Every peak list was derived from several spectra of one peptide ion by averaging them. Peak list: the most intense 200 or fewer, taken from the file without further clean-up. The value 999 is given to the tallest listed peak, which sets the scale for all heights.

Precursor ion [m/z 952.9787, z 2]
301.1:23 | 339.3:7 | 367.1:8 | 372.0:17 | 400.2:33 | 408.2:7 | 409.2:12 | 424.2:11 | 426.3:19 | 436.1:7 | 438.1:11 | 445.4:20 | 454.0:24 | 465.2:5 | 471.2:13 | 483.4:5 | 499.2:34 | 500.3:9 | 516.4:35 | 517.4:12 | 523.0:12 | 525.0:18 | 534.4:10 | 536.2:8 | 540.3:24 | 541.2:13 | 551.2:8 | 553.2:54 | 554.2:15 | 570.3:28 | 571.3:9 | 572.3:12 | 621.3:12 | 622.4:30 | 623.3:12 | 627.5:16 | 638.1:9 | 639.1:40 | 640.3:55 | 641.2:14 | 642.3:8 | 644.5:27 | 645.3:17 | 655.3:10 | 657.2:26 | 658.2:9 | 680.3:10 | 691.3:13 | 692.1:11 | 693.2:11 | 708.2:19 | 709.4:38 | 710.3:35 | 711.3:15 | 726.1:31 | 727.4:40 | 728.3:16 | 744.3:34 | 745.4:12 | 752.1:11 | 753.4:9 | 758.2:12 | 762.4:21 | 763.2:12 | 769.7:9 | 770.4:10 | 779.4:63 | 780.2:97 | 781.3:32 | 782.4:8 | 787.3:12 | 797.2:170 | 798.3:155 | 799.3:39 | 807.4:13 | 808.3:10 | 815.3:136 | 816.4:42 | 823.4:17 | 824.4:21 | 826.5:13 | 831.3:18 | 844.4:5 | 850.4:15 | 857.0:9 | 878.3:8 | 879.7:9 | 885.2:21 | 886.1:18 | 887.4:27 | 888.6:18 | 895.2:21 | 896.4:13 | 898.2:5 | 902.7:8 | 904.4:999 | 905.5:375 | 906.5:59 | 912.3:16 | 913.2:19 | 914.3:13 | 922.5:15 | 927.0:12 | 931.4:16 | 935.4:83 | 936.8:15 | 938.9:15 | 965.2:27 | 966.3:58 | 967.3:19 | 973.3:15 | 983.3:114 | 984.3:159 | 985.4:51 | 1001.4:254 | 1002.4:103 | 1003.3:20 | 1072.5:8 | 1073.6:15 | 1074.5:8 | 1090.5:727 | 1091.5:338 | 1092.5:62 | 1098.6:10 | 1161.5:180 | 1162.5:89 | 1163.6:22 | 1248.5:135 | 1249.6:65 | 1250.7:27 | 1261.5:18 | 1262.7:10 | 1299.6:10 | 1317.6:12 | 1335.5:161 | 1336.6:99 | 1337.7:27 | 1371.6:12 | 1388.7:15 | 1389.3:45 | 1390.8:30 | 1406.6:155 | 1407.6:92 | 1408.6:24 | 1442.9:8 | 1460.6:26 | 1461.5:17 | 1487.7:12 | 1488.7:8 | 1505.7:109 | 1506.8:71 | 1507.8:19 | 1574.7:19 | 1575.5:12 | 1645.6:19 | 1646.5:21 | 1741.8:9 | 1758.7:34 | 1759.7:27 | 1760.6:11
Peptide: NEGVVASSAWPYQANALK [99%]
Chemical formula: C85H129N23O27 | Calculated mass: 1903.9428 Da | Share of listed intensity explained: 69% | From protein: Bifunctional polyhydroxybutyrate synthase / ABC transporter periplasmic binding protein (ydcS, P76108) | Position in protein: 248-265 | Protein's organism: Escherichia coli | Stretches of unproven order: N1-G3, P11-A14, N15-L17
Interpreted peaks:
* 904.4 = y8
* 1090.5 = y9
* 905.5 = y8 isotope
* 1091.5 = y9 isotope
* 1001.4 = b10
* 1161.5 = y10
* 797.2 = b9-H2O
* 1335.5 = y12
* 984.3 = b10-NH3
* 1406.6 = y13
* 815.3 = b9
* 1248.5 = y11
* 983.3 = b10-H2O
* 1505.7 = y14
* 1002.4 = b10 isotope
* 1336.6 = y12 isotope
* 1407.6 = y13 isotope
* 1162.5 = y10 isotope
* 1506.8 = y14 isotope
* 1249.6 = y11 isotope
* 640.3 = b7-NH3
* 553.2 = b6-NH3
* 985.4 = b10-NH3 isotope
* 816.4 = b9 isotope
* 639.1 = b7-H2O
* 1758.7 = b17
* 744.3 = b8
* 400.2 = b4
* 570.3 = b6
* 887.4 = y8-NH3
* 1759.7 = b17 isotope
* 1460.6 = b14
* 657.2 = b7
* 301.1 = b3
* 888.6 = y8-NH3 isotope
* 1461.5 = b14 isotope
* 554.2 = b6-NH3 isotope
* 641.2 = b7-NH3 isotope
* 745.4 = b8 isotope
* 571.3 = b6 isotope
* 658.2 = b7 isotope

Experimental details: Organism(s): Escherichia coli. Method used for fragmentation: CID. MS2 resolution: low (0.5 m/z tolerance).